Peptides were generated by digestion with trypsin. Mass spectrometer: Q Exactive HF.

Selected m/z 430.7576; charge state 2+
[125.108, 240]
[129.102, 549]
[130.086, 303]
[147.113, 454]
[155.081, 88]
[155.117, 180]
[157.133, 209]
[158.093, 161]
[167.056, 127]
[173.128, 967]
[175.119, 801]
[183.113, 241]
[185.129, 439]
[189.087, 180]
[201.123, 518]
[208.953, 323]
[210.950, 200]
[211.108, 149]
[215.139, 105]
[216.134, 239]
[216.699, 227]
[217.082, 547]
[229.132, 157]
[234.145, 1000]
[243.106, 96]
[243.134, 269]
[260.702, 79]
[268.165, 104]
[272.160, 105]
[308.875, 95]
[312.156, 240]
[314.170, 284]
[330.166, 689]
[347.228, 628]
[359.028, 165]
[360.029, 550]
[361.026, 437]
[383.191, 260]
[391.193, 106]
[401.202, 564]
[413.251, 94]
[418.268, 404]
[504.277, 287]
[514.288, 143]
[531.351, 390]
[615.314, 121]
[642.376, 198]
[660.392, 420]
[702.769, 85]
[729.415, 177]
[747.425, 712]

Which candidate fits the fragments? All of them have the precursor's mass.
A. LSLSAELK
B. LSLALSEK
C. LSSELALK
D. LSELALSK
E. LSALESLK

D, sequence LSELALSK. How many b and y ions does each candidate match? 4 for A, 4 for B, 4 for C, 10 for D and 7 for E.

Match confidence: near certain
Assignments:
m/z 129.10: y1-H2O
m/z 130.09: y1-NH3
m/z 147.11: y1
m/z 157.13: LA-CO internal
m/z 173.13: a2
m/z 183.11: b2-H2O
m/z 185.13: LA internal
m/z 189.09: SE-CO internal
m/z 201.12: b2
m/z 215.14: EL-CO internal
m/z 216.13: y2-H2O
m/z 217.08: SE internal
m/z 234.15: y2
m/z 243.13: EL internal
m/z 272.16: ALS internal
m/z 312.16: b3-H2O
m/z 314.17: ELA internal
m/z 330.17: b3
m/z 347.23: y3
m/z 401.20: SELA internal
m/z 418.27: y4
m/z 514.29: b5
m/z 531.35: y5
m/z 642.38: y6-H2O
m/z 660.39: y6
m/z 729.42: y7-H2O
m/z 747.43: y7